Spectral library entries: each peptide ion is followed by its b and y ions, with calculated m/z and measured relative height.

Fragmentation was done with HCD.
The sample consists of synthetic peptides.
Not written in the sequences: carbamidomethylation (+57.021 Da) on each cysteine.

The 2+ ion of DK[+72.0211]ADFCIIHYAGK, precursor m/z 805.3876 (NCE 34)
147.113 13 y1
204.134 29 y2
275.171 30 y3
316.150 100 b2
387.187 45 b3
438.235 45 y4
502.214 21 b4
575.294 77 y5
649.283 9 b5
688.378 33 y6
801.462 19 y7
1463.662 3 b12

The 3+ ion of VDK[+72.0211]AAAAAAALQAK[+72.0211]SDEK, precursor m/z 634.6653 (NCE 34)
147.113 14 y1
215.103 2 b2
276.155 28 y2
314.669 3 b6++
350.187 22 b7++
385.706 57 b8++
391.182 14 y3
415.219 13 b3
421.224 33 b9++
439.217 2 y7++
456.743 5 b10++
478.214 52 y4
486.256 8 b4
495.759 3 y8++
557.293 14 b5
628.330 37 b6
678.330 51 y5
699.367 69 b7
749.368 100 y6
770.404 67 b8
841.441 38 b9
877.426 70 y7
878.442 26 b17++
912.479 19 b10
990.510 44 y8
1025.563 2 b11
1061.547 23 y9
1132.584 10 y10
1274.659 2 y12

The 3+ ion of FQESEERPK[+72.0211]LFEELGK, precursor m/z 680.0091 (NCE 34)
147.113 53 y1
204.134 100 y2
276.134 63 b2
288.155 8 y5++
317.218 43 y3
405.177 18 b3
446.261 18 y4
575.304 10 y5
644.867 8 y10++
658.828 16 b10++
709.388 12 y11++
722.372 11 y6
773.909 9 y12++
817.425 51 y13++
835.456 8 y7
881.947 64 y14++
945.976 7 y15++
1132.625 10 y9

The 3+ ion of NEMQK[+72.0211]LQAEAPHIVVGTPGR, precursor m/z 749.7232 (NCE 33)
175.119 13 y1
244.093 90 b2
329.193 25 y3
375.133 34 b3
430.241 8 y4
468.275 21 y9++
487.262 50 y5
503.192 11 b4
508.247 1 b8++
516.801 33 y10++
552.320 17 y11++
586.331 50 y6
616.841 9 y12++
652.359 30 y13++
685.399 80 y7
703.308 15 b5
716.389 25 y14++
772.931 34 y15++
798.483 43 y8
816.392 3 b6
872.989 17 y16++
935.542 18 y9
937.018 5 y17++
944.451 2 b7
1002.538 6 y18++
1032.595 100 y10
1103.632 30 y11
1232.675 24 y12
1303.712 28 y13
1431.770 13 y14
1544.854 10 y15
1744.970 1 y16

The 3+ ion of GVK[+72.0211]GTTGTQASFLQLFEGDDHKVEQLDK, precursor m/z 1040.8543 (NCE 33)
147.113 27 y1
157.097 30 b2
258.145 43 b5++
262.140 19 y2
357.213 100 b3
375.224 14 y3
503.282 19 y4
632.325 38 y5
731.393 29 y6
780.370 16 y13++
836.912 23 y14++
859.488 32 y7
900.942 13 y15++
957.484 26 y16++
996.547 72 y8
1074.534 23 y18++
1110.053 19 y19++
1111.574 41 y9
1174.082 21 y20++
1207.595 12 b12
1224.606 16 y21++
1253.116 29 y22++
1283.623 73 y11
1303.640 13 y23++
1354.164 23 y24++
1373.670 35 b25++
1382.675 46 y25++
1412.665 59 y12
1559.734 77 y13
1672.818 37 y14
1800.876 20 y15
1913.960 23 y16

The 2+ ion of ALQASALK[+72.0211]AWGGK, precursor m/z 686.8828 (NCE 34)
147.113 11 y1
185.128 42 b2
204.134 18 y2
261.156 56 y3
313.187 62 b3
384.224 14 b4
416.240 3 y7++
428.250 5 b8++
447.235 81 y4
471.256 6 b5
518.272 79 y5
542.293 5 b6
655.377 1 b7
718.388 67 y6
831.472 52 y7
855.493 3 b8
902.509 40 y8
989.541 100 y9
1060.579 93 y10
1188.637 20 y11

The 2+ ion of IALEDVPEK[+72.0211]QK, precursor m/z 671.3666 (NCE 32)
147.113 15 y1
185.128 58 b2
275.171 5 y2
298.213 7 b3
351.195 3 y5++
475.287 17 y3
542.282 7 b5
579.306 4 y9++
604.330 7 y4
641.350 5 b6
701.383 100 y5
738.403 1 b7
800.451 23 y6
915.478 26 y7
1044.521 20 y8
1157.605 16 y9
1228.642 17 y10

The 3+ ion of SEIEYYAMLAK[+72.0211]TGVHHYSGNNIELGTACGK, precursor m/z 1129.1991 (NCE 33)
147.113 8 y1
204.134 12 y2
217.082 100 b2
330.166 39 b3
459.209 31 b4
593.271 14 y6
622.272 16 b5
785.335 5 b6
856.372 14 b7
957.450 4 y18++
987.413 6 b8
1033.488 5 b17++
1100.497 4 b9
1511.716 5 b27++
1529.719 12 b13

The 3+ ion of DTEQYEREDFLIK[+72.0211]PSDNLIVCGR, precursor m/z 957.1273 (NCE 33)
175.119 28 y1
217.082 7 b2
232.140 21 y2
346.124 3 b3
474.183 6 b4
583.733 12 b9++
637.246 4 b5
657.268 11 b10++
713.810 4 b11++
766.289 5 b6
922.390 5 b7
1051.433 11 b8
1166.460 96 b9
1313.528 77 b10
1426.612 100 b11
1539.696 100 b12
1739.812 30 b13

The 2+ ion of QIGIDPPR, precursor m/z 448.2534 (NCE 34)
175.119 21 y1
242.150 2 b2
272.172 3 y2
299.171 1 b3
369.224 100 y3
484.251 5 y4
597.336 1 y5
654.357 17 y6
767.441 1 y7

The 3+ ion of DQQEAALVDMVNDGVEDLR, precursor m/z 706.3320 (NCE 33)
175.119 15 y1
244.093 16 b2
288.203 73 y2
316.174 1 y5++
372.151 9 b3
403.230 11 y3
459.220 1 y8++
501.194 11 b4
508.754 1 y9++
532.273 25 y4
572.231 15 b5
631.341 8 y5
643.268 38 b6
688.362 70 y6
756.352 36 b7
803.389 33 y7
855.421 15 b8
917.432 100 y8
970.448 9 b9
1001.481 1 y18++
1016.501 28 y9
1101.488 2 b10
1147.541 10 y10
1262.568 22 y11
1361.637 5 y12
1474.721 1 y13